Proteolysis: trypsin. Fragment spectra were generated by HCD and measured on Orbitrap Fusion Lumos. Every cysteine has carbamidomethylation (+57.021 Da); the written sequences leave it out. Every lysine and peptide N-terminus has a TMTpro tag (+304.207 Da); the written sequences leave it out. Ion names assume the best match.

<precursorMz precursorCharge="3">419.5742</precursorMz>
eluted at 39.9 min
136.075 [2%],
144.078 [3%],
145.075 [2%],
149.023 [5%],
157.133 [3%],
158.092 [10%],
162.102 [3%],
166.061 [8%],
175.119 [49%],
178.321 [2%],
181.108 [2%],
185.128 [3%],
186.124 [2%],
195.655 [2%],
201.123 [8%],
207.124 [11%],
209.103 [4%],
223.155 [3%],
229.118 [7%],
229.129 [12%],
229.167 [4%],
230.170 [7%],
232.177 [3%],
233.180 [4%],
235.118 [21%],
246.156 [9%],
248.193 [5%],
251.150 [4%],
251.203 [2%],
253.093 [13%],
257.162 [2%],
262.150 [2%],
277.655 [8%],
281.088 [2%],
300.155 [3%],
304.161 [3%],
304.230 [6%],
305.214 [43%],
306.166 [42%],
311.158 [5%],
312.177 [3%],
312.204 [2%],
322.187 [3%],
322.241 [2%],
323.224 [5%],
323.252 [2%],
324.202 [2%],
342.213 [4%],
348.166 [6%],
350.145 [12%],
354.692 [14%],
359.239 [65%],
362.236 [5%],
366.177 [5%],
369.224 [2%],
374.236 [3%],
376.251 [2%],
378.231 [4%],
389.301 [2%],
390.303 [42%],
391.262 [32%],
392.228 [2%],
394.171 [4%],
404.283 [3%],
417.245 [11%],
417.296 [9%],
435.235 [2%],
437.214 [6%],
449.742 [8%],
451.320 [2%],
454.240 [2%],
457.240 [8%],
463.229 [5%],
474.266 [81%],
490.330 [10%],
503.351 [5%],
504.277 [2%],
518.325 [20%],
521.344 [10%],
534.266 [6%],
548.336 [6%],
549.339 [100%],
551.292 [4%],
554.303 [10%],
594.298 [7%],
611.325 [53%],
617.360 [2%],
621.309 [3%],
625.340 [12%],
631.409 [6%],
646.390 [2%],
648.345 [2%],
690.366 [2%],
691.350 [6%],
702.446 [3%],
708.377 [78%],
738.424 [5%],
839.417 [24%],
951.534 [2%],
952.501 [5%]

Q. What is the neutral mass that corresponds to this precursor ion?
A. It is 1255.701 Da, since (m/z − 1.00728) × 3 gives that value.

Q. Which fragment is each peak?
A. y1 (175.119), y2 (246.156), y3 (359.239), y4 (474.266), y5 (611.325), y5^2 (306.166), y6 (708.377), y6^2 (354.692), y7 (839.417), b2 (549.339), b3 (646.390), b4^2 (392.228), b5^2 (449.742), y1-17 (158.092), y2-17 (229.129), y3-17 (342.213), y4-17 (457.240), y5-17 (594.298), y6-18 (690.366), y6-17 (691.350), a1 (390.303), a2 (521.344), LA-28 internal (157.133), LA internal (185.128), DL-28 internal (201.123), PH-28 internal (207.124), DL internal (229.118), PH internal (235.118), HD internal (253.093), DLA internal (300.155), PHD internal (350.145), HDL internal (366.177), HDLA internal (437.214), PHDL internal (463.229), PHDLA internal (534.266), intact tag (305.214)

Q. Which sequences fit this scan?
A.
#1 LMPHDLAR (0.99)

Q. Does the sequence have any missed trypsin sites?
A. Zero.

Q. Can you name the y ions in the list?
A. y1, y2, y3, y4, y5, y6 and y7.

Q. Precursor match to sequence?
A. From the calculated m/z, 419.5750, an error of -1.9 ppm follows.

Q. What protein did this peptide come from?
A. Trifunctional enzyme subunit beta, mitochondrial (HADHB, P55084), residues 74 to 81.